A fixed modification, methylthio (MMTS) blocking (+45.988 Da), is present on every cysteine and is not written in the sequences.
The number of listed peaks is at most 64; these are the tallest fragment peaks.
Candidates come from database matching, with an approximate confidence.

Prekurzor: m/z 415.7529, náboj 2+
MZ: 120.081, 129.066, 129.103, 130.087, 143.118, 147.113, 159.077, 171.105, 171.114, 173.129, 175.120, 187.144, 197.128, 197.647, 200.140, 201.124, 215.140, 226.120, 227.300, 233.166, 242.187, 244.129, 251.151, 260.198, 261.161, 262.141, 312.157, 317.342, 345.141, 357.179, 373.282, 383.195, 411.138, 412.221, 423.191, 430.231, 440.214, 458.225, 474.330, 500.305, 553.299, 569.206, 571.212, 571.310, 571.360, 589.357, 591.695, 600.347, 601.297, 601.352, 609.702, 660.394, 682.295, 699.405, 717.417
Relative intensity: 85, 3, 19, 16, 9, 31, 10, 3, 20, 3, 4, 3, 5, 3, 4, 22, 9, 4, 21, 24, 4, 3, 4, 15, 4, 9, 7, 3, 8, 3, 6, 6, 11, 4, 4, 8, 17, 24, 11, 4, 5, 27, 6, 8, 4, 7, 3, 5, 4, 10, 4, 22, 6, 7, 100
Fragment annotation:
y1 +K	147.113
y2 +I	260.198
y3 +L	373.282
y4 +T	474.330
y5 +D	589.357
y6 +A	660.394
y7 +G	717.417
b2 +LG	171.114
b4 +AD	357.179
b5 +T	458.225
b6 +L	571.310
y1-18	129.103
y1-17	130.087
y2-18	242.187
y7-18	699.405
b5-18	440.214
b6-18	553.299
a2	143.118
a5	430.231
internal-GA	129.066
internal-TL-28	187.144
internal-TL-18	197.128
internal-TL	215.140
internal-GADT	345.141
Best match: LGADTLIK [0.99]
PTMs: none
Elemental formula: C37H67N9O12
Precursor error: +0.4 ppm
Bond coverage: 7 of 7
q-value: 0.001
Precursor neutral mass: 829.491 Da
Cleavage: one end was not made by the enzyme

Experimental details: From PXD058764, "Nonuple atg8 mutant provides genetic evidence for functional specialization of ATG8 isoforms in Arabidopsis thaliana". Sample origin: Arabidopsis thaliana. The sample: strain: Col-0; material: seedlings, 7-day-old; extract: streptavidin pull-down of biotinylated proteins, on-bead trypsin digest. Digestion: trypsin. The measurements used Orbitrap Exploris 480 as the mass spectrometer and HCD for fragmentation.